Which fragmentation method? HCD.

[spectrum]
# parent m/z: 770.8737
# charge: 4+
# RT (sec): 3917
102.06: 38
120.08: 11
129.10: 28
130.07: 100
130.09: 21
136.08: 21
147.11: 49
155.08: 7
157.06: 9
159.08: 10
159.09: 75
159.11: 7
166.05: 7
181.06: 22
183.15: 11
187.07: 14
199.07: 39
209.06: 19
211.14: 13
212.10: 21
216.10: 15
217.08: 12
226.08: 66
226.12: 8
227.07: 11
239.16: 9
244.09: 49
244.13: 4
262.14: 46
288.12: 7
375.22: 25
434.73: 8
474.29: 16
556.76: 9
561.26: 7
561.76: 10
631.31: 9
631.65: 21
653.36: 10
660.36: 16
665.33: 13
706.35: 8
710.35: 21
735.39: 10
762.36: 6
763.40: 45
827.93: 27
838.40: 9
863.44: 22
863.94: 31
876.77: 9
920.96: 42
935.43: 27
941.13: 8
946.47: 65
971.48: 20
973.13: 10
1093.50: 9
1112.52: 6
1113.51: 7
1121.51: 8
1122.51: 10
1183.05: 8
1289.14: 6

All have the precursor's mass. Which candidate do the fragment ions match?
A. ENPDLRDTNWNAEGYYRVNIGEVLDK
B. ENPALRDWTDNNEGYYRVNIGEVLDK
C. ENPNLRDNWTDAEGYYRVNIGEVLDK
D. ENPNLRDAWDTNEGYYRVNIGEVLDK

Option C. In terms of matched b and y ions, the counts are 11 for A, 11 for B, 14 for C and 11 for D.

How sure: firm, 99%
Identified fragments: 159.09 W immonium; 226.08 b2-H2O+; 946.47 y24+++; 147.11 y1+; 244.09 b2+; 262.14 y2+; 763.40 y13++; 920.96 y16++; 199.07 int TD-H2O; 102.06 a1+; 863.94 y15++ isotope; 129.10 y1-H2O+; 827.93 y14++; 935.43 b8-H2O+; 375.22 y3+; 863.44 y15++; 130.09 y1-NH3+; 212.10 int NP; 710.35 int PNLRDN; 136.08 Y immonium; 971.48 y17++; 474.29 y4+; 660.36 y6+; 216.10 a2+; 187.07 int DA; 217.08 int TD; 227.07 b2-NH3+; 561.76 b9-NH3++; 653.36 y11++; 1122.51 b9-NH3+; 159.08 int DA-CO; 838.40 y21+++; 1121.51 b9-H2O+; 561.26 b9-H2O++; 288.12 int TDA; 244.13 y2-H2O+